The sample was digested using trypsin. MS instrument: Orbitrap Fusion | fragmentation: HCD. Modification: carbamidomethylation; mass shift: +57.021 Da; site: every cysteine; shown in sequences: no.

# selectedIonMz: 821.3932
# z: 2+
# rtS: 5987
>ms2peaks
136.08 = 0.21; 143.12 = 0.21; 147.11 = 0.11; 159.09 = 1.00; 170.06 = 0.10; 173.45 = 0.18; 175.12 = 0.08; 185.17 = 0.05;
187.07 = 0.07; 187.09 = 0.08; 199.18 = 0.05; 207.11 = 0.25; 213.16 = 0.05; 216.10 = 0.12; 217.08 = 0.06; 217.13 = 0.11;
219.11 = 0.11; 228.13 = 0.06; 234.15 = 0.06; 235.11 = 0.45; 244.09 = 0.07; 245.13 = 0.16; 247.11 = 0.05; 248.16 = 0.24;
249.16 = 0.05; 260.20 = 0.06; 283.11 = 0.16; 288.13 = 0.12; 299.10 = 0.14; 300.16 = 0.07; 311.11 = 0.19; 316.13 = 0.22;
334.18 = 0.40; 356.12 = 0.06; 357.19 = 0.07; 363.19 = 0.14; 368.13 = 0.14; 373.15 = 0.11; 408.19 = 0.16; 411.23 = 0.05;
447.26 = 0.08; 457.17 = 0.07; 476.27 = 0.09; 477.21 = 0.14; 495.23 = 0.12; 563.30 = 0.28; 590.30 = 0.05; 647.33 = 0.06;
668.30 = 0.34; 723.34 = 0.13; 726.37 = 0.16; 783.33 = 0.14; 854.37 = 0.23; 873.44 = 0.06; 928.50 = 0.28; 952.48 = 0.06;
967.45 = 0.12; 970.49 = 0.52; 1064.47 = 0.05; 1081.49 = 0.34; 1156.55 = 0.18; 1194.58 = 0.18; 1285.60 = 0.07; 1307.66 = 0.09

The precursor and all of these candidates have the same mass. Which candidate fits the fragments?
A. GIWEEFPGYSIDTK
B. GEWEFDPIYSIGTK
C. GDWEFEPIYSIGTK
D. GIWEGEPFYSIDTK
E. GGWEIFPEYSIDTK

Best fit: D
Matched b and y fragment ions: 9 for A, 4 for B, 2 for C, 11 for D and 7 for E.

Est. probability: 99%
Peak identities:
147.11 → y1
248.16 → y2
363.19 → y3
476.27 → y4
563.30 → y5
726.37 → y6
873.44 → y7
970.49 → y8
1156.55 → y10
1285.60 → y11
357.19 → b3
952.48 → y8-H2O
143.12 → a2
373.15 → int. WEG
408.19 → int. PFY
495.23 → int. PFYS
723.34 → int. PFYSID
136.08 → Y immonium
159.09 → W immonium
Looks chimeric with: AYVLINLADSYNER [z=2] - y1 175.12, b2 235.11, b3 334.18, b4 447.26, y5 668.30, y6 783.33, y7 854.37, y8 967.45, y9 1081.49, y10 1194.58, y11 1307.66